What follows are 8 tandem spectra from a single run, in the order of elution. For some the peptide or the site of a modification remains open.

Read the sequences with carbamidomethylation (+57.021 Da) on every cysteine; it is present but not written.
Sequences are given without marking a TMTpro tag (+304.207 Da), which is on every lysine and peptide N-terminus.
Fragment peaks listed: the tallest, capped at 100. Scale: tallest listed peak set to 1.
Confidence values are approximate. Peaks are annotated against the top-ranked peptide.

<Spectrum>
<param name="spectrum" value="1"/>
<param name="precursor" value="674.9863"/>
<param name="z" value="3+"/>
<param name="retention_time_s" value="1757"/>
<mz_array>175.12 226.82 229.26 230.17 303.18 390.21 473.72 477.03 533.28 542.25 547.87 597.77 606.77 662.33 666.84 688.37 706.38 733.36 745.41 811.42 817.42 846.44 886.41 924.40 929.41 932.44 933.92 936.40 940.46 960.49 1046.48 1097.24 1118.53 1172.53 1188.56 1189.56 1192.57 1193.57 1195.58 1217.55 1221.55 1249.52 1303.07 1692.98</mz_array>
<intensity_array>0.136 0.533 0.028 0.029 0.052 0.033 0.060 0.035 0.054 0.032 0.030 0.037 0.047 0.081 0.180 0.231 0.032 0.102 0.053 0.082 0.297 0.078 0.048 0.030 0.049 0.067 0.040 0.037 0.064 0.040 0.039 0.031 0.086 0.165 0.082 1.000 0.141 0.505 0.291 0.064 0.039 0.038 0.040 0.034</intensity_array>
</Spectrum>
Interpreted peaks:
- y(1), 175.12
- y(8) 2+, 473.72
- y(9) 2+, 542.25
- y(10) 2+, 606.77
- b(4), 811.42
- b(5), 940.46
- y(8)-NH3, 929.41
- y(10)-H2O 2+, 597.77
Suggested sequence: VYEDEHPNDDSSRR, probability 0.90
Bond coverage: 4 of 13; Measured neutral mass: 2021.937 Da; Stretches of unproven order: V1-D4, P7-R13
Looks chimeric with: NDEALNSQR [z=2] - y(2) 303.18, y(3) 390.21, y(6) 688.37, y(7) 817.42, y(8) 932.44

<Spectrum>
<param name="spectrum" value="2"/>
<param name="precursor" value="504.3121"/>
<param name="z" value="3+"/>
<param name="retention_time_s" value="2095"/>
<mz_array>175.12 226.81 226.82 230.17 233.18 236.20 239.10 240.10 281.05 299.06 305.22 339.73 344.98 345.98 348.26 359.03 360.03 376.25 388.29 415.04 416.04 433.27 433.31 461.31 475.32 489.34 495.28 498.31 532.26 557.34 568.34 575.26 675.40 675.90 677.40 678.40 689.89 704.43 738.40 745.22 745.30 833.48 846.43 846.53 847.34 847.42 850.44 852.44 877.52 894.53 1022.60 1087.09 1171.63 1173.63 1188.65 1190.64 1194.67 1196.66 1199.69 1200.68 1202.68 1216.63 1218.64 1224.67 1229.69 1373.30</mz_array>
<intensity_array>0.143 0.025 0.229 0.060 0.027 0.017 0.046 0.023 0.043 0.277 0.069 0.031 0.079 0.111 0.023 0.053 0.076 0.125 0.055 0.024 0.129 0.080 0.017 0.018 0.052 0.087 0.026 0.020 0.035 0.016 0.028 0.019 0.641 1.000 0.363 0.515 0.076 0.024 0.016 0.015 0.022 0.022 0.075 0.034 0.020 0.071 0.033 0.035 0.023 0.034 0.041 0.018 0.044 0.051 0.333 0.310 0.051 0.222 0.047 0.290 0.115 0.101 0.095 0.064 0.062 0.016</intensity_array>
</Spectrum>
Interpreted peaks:
- y(1), 175.12
- y(3) 2+, 339.73
- y(5), 894.53
- y(6), 1022.60
- y(7) 2+, 568.34
- b(1), 376.25
- b(2), 489.34
- b(4), 704.43
- b(5), 833.48
- y(5)-NH3, 877.52
- a(1), 348.26
- precursor-H2O 3+, 498.31
- whole tag, 305.22
Suggested sequence: AIQSEKAR, probability 0.90
Bond coverage: 6 of 7; Measured neutral mass: 1509.914 Da; Stretches of unproven order: K6-A7

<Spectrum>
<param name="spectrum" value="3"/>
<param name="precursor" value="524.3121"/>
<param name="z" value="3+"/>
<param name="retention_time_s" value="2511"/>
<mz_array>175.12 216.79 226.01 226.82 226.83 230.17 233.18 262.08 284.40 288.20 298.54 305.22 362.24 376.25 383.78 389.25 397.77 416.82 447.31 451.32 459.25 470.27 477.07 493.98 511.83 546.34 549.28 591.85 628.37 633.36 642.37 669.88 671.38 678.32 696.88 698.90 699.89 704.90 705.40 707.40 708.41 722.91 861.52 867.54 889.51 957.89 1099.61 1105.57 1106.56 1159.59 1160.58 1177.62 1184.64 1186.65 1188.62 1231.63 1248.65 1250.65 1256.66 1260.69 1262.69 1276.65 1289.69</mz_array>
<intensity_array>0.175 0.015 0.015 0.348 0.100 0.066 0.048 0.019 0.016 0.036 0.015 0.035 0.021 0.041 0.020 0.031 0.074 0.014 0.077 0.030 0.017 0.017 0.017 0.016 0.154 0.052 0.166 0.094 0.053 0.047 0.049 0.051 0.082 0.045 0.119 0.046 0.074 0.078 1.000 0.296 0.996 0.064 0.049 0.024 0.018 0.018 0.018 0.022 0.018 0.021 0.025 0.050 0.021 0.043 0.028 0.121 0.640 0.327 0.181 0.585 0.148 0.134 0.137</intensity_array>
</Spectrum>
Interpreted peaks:
- y(1), 175.12
- y(2), 288.20
- y(3), 389.25
- y(4), 549.28
- y(5), 678.32
- b(1), 362.24
- b(2) 2+, 397.77
- b(3) 2+, 447.31
- b(4) 2+, 511.83
- b(5) 2+, 591.85
- b(6) 2+, 642.37
- b(7) 2+, 698.90
- b(6)-H2O 2+, 633.36
- whole tag, 305.22
Suggested sequence: GKVECTLR, probability 0.90
Bond coverage: 7 of 7; Measured neutral mass: 1569.914 Da; Stretches of unproven order: none

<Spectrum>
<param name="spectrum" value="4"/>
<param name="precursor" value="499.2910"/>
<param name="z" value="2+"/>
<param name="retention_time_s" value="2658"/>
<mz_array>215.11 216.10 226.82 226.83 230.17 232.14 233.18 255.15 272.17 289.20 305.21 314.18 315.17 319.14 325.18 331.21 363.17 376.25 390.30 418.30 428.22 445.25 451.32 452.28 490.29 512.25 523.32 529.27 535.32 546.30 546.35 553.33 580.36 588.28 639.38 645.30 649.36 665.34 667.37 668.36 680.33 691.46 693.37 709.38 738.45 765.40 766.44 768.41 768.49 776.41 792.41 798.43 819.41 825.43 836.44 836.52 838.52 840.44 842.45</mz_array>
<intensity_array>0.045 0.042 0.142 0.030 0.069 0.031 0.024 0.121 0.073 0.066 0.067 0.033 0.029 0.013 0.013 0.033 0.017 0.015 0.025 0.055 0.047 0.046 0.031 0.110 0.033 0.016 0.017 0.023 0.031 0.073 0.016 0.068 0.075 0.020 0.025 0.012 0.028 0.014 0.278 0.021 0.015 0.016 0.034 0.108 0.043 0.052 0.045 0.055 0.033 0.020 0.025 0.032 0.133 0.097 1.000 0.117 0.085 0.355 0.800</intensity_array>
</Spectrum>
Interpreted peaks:
- y(2), 232.14
- y(3), 331.21
- b(1), 376.25
- b(4), 667.37
- b(5), 766.44
- y(2)-NH3, 215.11
- y(3)-NH3, 314.18
- b(4)-H2O, 649.36
- a(4), 639.38
- a(5), 738.45
- precursor-H2O 2+, 490.29
- whole tag, 305.21
Suggested sequence: ASGFVGR, probability 0.70 / something else, probability 0.30
Measured neutral mass: 996.567 Da

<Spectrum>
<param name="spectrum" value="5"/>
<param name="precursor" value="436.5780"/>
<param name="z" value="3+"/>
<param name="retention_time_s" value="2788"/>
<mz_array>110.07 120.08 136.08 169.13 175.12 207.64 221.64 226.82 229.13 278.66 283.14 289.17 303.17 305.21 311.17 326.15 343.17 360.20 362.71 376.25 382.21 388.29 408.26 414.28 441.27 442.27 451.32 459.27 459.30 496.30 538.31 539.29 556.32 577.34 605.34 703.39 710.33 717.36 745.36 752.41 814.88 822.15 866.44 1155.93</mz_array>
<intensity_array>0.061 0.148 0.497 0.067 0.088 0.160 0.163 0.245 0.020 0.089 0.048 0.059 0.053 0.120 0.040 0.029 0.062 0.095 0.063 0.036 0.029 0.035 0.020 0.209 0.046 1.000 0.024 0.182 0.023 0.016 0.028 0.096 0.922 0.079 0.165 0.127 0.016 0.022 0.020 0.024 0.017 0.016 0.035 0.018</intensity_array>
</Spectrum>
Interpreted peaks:
- y(1), 175.12
- y(3), 360.20
- y(4), 459.27
- y(5), 556.32
- y(5) 2+, 278.66
- y(6), 703.39
- b(1), 442.27
- b(1) 2+, 221.64
- b(2), 605.34
- b(2) 2+, 303.17
- b(3), 752.41
- y(2)-NH3, 229.13
- y(3)-NH3, 343.17
- y(5)-NH3, 539.29
- a(1), 414.28
- a(2), 577.34
- int(PVN), 311.17
- int(PVNA), 382.21
- immonium H, 110.07
- immonium F, 120.08
- immonium Y, 136.08
- whole tag, 305.21
Suggested sequence: HYFPVNAR, probability 0.99
Bond coverage: 6 of 7; Measured neutral mass: 1306.712 Da; Stretches of unproven order: N6-A7

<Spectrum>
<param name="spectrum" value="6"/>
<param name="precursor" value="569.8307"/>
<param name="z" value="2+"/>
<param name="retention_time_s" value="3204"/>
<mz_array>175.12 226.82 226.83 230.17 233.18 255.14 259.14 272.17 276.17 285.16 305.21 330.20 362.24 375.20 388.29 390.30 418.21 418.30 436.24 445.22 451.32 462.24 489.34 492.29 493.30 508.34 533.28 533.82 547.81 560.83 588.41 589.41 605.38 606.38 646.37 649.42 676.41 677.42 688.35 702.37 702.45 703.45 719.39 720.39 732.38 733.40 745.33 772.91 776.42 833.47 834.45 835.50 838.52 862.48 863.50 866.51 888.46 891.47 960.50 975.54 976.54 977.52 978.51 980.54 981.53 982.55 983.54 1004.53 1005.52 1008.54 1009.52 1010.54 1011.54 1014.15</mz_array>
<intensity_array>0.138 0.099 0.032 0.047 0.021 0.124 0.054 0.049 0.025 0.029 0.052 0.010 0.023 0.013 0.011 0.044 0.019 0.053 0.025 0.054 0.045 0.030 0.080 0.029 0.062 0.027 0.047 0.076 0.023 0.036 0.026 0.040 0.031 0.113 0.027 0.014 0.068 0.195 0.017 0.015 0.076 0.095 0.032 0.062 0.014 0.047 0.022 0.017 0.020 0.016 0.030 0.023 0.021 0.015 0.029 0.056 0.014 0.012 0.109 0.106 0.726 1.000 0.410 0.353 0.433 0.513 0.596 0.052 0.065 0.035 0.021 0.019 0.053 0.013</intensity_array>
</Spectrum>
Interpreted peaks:
- y(1), 175.12
- y(2), 276.17
- y(3), 462.24
- y(4), 533.28
- y(5), 646.37
- y(6), 733.40
- b(2), 493.30
- b(3), 606.38
- b(4), 677.42
- b(5), 863.50
- y(2)-NH3, 259.14
- y(3)-NH3, 445.22
- a(4), 649.42
- a(5), 835.50
- precursor-H2O 2+, 560.83
- whole tag, 305.21
Suggested sequence: TSIAWTR, probability 0.90
Bond coverage: 6 of 6; Measured neutral mass: 1137.647 Da; Stretches of unproven order: none

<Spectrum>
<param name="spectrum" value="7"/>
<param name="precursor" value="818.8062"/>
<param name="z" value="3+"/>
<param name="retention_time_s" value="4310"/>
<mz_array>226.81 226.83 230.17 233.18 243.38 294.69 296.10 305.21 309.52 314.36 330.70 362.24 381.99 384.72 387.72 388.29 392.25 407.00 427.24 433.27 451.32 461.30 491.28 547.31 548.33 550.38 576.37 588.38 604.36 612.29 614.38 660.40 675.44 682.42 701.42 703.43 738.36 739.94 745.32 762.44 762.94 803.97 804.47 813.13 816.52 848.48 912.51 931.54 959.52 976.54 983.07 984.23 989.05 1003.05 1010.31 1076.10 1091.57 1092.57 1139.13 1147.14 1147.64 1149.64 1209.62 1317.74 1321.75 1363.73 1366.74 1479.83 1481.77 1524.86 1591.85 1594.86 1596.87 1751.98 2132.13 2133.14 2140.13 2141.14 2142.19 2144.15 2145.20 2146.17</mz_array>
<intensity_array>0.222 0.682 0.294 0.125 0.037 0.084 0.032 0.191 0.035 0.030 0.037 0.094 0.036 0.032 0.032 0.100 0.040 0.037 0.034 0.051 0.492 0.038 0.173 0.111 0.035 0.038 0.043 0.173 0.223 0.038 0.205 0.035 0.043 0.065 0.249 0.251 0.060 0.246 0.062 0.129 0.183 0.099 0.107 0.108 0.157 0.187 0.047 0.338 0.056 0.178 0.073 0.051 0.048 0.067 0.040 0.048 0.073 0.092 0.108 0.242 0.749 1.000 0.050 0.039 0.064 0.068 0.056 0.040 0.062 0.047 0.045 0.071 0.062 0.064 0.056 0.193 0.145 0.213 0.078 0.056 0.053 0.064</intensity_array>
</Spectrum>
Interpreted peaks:
- y(1), 451.32
- y(2), 614.38
- y(3), 701.42
- y(4), 848.48
- y(5), 976.54
- y(6), 1091.57
- y(7) 2+, 762.44
- y(9), 1751.98
- b(1), 362.24
- b(2), 491.28
- b(3), 604.36
- b(4), 703.43
- b(5), 816.52
- b(6), 931.54
- b(7) 2+, 682.42
- b(8) 2+, 739.94
- b(9) 2+, 803.97
- y(5)-NH3, 959.52
- b(11)-NH3 2+, 912.51
- a(3), 576.37
- a(4), 675.44
- precursor-NH3 3+, 813.13
- whole tag, 305.21
- y(7) 2+ isotope, 762.94
- b(9) 2+ isotope, 804.47
- y(6) isotope, 1092.57
Suggested sequence: GELVLDKDQFSYK, probability 0.99
Bond coverage: 12 of 12; Measured neutral mass: 2453.397 Da; Stretches of unproven order: none

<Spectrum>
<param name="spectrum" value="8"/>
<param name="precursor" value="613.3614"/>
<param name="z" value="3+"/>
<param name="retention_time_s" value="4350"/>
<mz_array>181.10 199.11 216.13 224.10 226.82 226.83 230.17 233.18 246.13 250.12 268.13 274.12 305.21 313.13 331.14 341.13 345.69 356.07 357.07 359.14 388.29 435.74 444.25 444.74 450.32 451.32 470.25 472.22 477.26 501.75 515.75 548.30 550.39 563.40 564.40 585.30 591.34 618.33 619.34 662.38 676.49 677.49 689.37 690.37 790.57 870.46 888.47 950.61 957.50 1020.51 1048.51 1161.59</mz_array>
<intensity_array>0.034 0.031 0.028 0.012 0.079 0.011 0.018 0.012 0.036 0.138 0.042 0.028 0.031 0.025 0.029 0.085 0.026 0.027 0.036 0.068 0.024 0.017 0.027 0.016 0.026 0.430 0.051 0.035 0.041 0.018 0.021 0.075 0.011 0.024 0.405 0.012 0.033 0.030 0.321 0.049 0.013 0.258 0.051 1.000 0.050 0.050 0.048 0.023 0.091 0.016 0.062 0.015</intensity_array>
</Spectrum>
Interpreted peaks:
- y(1), 451.32
- y(2), 564.40
- y(3), 677.49
- y(4), 790.57
- y(5), 950.61
- b(2), 477.26
- b(3), 548.30
- b(4), 619.34
- b(5), 690.37
- b(7), 888.47
- b(8), 1048.51
- b(9), 1161.59
- b(7)-H2O, 870.46
- a(4), 591.34
- a(5), 662.38
- a(8), 1020.51
- int(PT-H2O), 181.10
- int(PT), 199.11
- int(CI-CO), 246.13
- int(CI), 274.12
- int(PTC-H2O), 341.13
- int(PTC), 359.14
- int(PTCI), 472.22
- int(PTCIL), 585.30
- whole tag, 305.21
Suggested sequence: GDAAAPTCILLK, probability 0.99
Bond coverage: 9 of 11; Measured neutral mass: 1837.062 Da; Stretches of unproven order: G1-D2, P6-T7

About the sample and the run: Cleaved with trypsin. Acquisition was done on Orbitrap Fusion Lumos.